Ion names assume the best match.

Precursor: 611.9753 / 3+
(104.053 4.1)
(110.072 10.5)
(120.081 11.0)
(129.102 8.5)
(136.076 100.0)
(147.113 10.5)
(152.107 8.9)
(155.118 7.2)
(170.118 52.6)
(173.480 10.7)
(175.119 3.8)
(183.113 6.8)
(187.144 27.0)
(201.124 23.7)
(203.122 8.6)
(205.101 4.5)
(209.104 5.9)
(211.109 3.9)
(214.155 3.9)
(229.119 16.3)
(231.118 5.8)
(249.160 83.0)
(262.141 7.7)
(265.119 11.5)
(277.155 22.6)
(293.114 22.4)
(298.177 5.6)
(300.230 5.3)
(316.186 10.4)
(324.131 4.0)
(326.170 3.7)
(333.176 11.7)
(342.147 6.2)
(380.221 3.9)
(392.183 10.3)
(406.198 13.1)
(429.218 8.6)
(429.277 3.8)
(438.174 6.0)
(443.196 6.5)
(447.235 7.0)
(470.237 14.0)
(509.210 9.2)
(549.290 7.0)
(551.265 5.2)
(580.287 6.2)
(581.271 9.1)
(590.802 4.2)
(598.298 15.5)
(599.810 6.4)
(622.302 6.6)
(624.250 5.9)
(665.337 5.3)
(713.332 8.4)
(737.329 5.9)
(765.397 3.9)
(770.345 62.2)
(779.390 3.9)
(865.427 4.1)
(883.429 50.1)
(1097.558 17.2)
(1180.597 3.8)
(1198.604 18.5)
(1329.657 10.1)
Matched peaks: 147.113 (y1 +K), 262.141 (y2 +D), 333.176 (y3 +A), 470.237 (y4 +H), 598.298 (y5 +Q), 713.332 (y6 +D), 770.345 (y7 +G), 883.429 (y8 +L), 1097.558 (y9 +K(+86.04)), 549.290 (y9++), 1198.604 (y10 +T), 599.810 (y10++), 1329.657 (y11 +M), 665.337 (y11++), 779.390 (y13++ +EV), 277.155 (b2 +LY), 406.198 (b3 +E), 129.102 (y1-H2O), 580.287 (y5-H2O), 581.271 (y5-NH3), 865.427 (y8-H2O), 1180.597 (y10-H2O), 590.802 (y10-H2O++), 249.160 (a2), 201.124 (internal EV-CO), 203.122 (internal VM-CO), 209.104 (internal HA), 211.109 (internal EV-H2O), 229.119 (internal EV), 231.118 (internal VM), 265.119 (internal YE-CO), 293.114 (internal YE), 298.177 (internal TK(+86.04)-H2O), 316.186 (internal TK(+86.04)), 324.131 (internal HAD), 392.183 (internal YEV), 438.174 (internal GDQH), 104.053 (imm. M), 110.072 (imm. H), 136.076 (imm. Y)
Proposed sequence: LYEVMTK(+86.04)LGDQHADK - 90%
Modified residues: hydroxyisobutyrylation on K7
Molecular formula: C80H128N20O27S
Calculated mass: 1832.8978 Da
Backbone bonds with an ion: 13 of 14
Order not shown by the fragments: L1-Y2

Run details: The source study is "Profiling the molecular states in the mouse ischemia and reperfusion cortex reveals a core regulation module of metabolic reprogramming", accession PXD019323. The sample derives from Mus musculus. Protease: trypsin. Fragmentation: HCD; instrument: Q Exactive Plus.